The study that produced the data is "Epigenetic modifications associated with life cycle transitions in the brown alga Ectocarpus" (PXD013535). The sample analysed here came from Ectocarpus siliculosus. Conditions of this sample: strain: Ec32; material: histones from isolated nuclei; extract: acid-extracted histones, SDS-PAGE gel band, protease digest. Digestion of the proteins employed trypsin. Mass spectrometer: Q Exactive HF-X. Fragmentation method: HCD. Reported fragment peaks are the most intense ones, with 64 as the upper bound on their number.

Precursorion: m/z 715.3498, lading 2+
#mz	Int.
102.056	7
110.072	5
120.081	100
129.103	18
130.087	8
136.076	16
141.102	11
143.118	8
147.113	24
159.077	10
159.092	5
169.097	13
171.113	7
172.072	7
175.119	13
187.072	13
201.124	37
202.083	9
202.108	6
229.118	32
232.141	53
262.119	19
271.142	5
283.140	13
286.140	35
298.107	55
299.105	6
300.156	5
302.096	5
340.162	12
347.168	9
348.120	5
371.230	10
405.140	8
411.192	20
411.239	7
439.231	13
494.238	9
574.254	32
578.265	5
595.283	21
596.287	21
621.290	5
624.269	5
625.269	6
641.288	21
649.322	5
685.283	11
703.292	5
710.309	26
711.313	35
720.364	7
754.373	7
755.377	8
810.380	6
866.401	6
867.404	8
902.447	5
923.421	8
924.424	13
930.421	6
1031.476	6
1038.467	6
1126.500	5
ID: VEGLTGGIEYLC(+47.98)K
Assignment confidence: high, 90%
Chemical formula: C61H100N14O23S | Error: +3.1 ppm | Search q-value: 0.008 | Source protein: Dihydrolipoyl dehydrogenase (GCSL, D8LBF4) | Location: 125-137 | Observed mass: 1428.685 Da
Peak annotations:
Imm-E: 102.056
y1-H2O: 129.103
y1-NH3: 130.087
Imm-Y: 136.076
y1: 147.113
a2: 201.124
b2: 229.118
b3: 286.140
y2: 298.107
internal EGL: 300.156
y3: 411.192
y4: 574.254
y5-H2O: 685.283
y5: 703.292
y8: 930.421
y9: 1031.476